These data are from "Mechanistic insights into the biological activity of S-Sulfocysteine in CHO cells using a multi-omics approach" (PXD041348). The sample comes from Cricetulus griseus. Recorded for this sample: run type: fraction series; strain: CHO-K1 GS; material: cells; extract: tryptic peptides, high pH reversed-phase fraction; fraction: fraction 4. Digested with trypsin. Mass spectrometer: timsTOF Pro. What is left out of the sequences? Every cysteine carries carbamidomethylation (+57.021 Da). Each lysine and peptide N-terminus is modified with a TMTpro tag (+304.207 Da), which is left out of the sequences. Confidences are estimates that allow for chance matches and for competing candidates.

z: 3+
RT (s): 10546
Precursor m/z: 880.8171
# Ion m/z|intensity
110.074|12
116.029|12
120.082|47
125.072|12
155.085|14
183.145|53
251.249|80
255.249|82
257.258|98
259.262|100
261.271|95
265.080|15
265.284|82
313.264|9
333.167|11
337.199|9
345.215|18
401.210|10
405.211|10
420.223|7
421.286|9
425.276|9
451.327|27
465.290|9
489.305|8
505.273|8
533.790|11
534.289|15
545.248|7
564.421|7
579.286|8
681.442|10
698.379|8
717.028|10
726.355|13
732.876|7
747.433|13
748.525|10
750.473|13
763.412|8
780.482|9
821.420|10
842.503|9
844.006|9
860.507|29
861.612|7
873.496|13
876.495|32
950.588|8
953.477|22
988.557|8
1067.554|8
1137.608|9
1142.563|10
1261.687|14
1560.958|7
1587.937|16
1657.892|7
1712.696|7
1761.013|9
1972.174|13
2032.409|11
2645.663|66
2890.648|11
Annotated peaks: 1067.55 = y9 | 579.29 = b2 +NC | 726.36 = b3 +F | 953.48 = b5 +LN | 1137.61 = b7 +LA | 821.42 = b4-H2O | 120.08 = Imm-F
Best candidate: NCFLNLAIPIIVFTETSEVR (90%)
PTMs: only the fixed ones; Error: -0.9 ppm; Share of listed intensity explained: 9%; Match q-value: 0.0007; Residues whose order the peaks leave open: N1-C2, L4-N5, L6-A7, I8-I11, V12-R20